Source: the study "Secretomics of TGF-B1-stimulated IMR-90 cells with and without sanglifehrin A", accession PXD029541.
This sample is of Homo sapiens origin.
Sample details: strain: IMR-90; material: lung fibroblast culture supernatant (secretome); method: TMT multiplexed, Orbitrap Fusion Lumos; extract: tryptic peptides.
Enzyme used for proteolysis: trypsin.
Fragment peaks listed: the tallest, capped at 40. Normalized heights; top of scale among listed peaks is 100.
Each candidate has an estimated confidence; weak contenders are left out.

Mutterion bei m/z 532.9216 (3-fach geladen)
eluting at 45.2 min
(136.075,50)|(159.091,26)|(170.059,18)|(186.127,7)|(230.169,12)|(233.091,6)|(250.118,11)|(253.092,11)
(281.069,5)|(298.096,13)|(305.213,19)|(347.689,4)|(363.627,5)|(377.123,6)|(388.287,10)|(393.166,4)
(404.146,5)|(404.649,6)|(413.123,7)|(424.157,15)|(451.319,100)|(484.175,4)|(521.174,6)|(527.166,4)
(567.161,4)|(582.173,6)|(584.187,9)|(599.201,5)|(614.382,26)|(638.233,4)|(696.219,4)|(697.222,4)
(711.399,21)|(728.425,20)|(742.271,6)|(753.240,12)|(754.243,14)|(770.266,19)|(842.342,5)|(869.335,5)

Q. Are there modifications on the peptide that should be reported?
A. Yes. The peptide carries the following: carbamidomethylation on C2 and a TMTpro tag on K10.

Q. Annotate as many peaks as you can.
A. 136.075 imm(Y), 159.091 imm(W), 253.092 HD internal, 298.096 C[Carbamidomethyl]H internal, 305.213 cleaved tag, 377.123 b6-NH3^2+, 413.123 C[Carbamidomethyl]HD internal, 424.157 HDNG internal, 451.319 y1, 484.175 b3, 527.166 C[Carbamidomethyl]HDN internal, 599.201 b4, 614.382 y2, 696.219 b5-NH3, 711.399 y3-NH3, 728.425 y3, 742.271 a6, 753.240 b6-NH3, 770.266 b6, 869.335 b7

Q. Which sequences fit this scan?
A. WC[Carbamidomethyl]HDNGVNYK[TMTpro]
Confidence in the match: secure, 99%

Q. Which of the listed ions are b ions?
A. b3, b4, b6 and b7.

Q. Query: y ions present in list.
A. y1, y2 and y3.

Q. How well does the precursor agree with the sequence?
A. Against the calculated m/z of 532.9231, the error is -2.9 ppm.